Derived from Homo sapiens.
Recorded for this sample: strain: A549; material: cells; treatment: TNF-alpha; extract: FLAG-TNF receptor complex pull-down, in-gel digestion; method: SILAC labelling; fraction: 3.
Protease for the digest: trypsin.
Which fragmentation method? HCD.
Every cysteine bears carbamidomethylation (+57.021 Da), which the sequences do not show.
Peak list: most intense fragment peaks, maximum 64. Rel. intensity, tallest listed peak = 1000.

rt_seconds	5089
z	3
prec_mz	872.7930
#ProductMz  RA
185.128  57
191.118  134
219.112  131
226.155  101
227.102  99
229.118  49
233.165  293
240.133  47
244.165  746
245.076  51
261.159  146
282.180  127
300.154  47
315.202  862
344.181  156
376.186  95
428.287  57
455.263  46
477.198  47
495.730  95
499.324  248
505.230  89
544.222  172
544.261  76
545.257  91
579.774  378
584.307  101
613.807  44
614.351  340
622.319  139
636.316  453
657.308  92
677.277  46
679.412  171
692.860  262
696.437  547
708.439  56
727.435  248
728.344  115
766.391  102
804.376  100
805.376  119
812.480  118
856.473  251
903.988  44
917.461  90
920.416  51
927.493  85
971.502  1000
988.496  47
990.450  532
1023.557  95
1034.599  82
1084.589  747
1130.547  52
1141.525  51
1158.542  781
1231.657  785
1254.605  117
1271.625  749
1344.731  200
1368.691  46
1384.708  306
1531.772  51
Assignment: AFEEAEKNAPAIIFIDELDAIAPK picked at isotope +1 - 90%
Modified residues: none
Calculated monoisotopic mass: 2614.3530 Da
Explained intensity: 81%
Cleavages seen: 18 of 23
Protein: Transitional endoplasmic reticulum ATPase (VCP, P55072)
Protein positions: 289-312
Species: Homo sapiens
Observed mass: 2615.357 Da (M+1 peak)
Ions assigned: 185.128: int. AI | 191.118: a2 | 219.112: b2 | 226.155: y2-H2O | 229.118: int. ID | 233.165: int. IF-CO | 240.133: int. APA | 244.165: y2 | 245.076: int. DE | 261.159: int. IF | 282.180: int. PAI | 300.154: int. LDA | 315.202: y3 | 376.186: int. FID | 428.287: y4 | 477.198: b4 | 495.730: b9++ | 499.324: y5 | 505.230: int. FIDE | 544.261: b10++ | 579.774: b11++ | 614.351: y6 | 636.316: b12++ | 677.277: b6 | 692.860: b13++ | 727.435: y7 | 766.391: b14++ | 805.376: b7 | 856.473: y8 | 971.502: y9 | 990.450: b9 | 1084.589: y10 | 1130.547: a11 | 1141.525: b11-NH3 | 1158.542: b11 | 1231.657: y11 | 1254.605: b12-NH3 | 1271.625: b12 | 1344.731: y12 | 1384.708: b13 | 1531.772: b14